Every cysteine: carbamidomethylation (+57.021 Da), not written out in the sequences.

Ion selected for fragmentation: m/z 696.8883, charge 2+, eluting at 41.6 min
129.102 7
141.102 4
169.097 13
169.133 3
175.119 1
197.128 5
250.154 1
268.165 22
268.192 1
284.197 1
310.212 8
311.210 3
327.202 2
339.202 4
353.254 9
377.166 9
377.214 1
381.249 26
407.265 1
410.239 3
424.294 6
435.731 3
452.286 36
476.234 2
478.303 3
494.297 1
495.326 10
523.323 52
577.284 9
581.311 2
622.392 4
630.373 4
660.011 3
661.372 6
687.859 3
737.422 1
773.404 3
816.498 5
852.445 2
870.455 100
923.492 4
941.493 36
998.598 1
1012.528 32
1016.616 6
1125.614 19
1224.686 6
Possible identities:
1. APVLAAPPVTVKDD [almost certain, 99%]
Mods: none | Molecular formula: C63H105N15O20 | Calculated mass: 1391.7660 Da | Error: -2.9 ppm | Neutral mass: 1391.762 Da | Order not fixed by the main ion series: P8-V9, K12-D13
Explained peaks:
141.102,a2+
169.097,b2+
169.133,int PV-CO
197.128,int PV
250.154,b3-H2O+
268.165,b3+
284.197,int VLA
310.212,int PVL
353.254,a4+
377.166,y3+
381.249,b4+
424.294,a5+
435.731,y8++
452.286,b5+
476.234,y4+
494.297,int PPVTV
495.326,a6+
523.323,b6+
577.284,y5+
622.392,int PPVTVK
630.373,b13++
661.372,y13++
773.404,y7+
816.498,b9+
852.445,y8-H2O+
870.455,y8+
941.493,y9+
998.598,b11-H2O+
1012.528,y10+
1016.616,b11+
1125.614,y11+
1224.686,y12+

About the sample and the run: Sample: Homo sapiens. Peptide fragmentation: HCD.